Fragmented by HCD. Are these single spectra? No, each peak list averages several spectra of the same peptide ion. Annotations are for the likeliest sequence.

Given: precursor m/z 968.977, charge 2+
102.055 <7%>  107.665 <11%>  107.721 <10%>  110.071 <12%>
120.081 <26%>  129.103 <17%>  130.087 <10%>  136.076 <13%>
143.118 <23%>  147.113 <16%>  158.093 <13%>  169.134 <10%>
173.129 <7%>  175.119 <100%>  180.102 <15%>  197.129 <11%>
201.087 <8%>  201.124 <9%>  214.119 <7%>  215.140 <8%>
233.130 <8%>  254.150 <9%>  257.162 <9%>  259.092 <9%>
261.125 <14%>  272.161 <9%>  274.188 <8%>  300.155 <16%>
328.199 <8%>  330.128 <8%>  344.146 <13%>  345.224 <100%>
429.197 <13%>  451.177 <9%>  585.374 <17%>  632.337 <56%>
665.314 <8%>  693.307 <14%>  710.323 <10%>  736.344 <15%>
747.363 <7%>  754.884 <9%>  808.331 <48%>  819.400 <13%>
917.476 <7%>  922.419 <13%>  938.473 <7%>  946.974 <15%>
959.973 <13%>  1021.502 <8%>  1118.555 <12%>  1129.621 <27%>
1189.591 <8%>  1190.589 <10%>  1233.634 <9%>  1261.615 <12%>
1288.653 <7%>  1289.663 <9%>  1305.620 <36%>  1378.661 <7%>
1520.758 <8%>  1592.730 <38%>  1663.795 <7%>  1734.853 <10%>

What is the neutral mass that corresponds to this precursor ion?
1935.939 Da, calculated as (m/z − 1.00728) × 2.

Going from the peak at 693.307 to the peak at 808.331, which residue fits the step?
The two peaks differ by 115.024; this matches aspartate (D), residue mass 115.027.

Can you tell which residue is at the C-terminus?
R (arginine).

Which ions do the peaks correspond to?
ion	m/z
y1 +R	175.119
y2 +V	274.188
y3 +A	345.224
y6 +ATD	632.337
y7 +D	747.363
y9 +GI	917.476
y11 +IV	1129.621
y15^2+	819.400
b3 +VAE	300.155
b4 +E[+21.9819]	451.177
b6 +IE	693.307
b7 +D	808.331
b11	1190.589
b12 +D	1305.620
b15 +ATD	1592.730
y1-NH3	158.093
y2-NH3	257.162
y3-NH3	328.199
a2	143.118
a3	272.161
a6	665.314
p-H2O^2+	959.973
int AE	201.087
E immonium	102.055

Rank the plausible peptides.
* VAEEIEDIVGIDATDAVR plus a sodium ion in place of a proton (+21.982 Da), site not determined, confident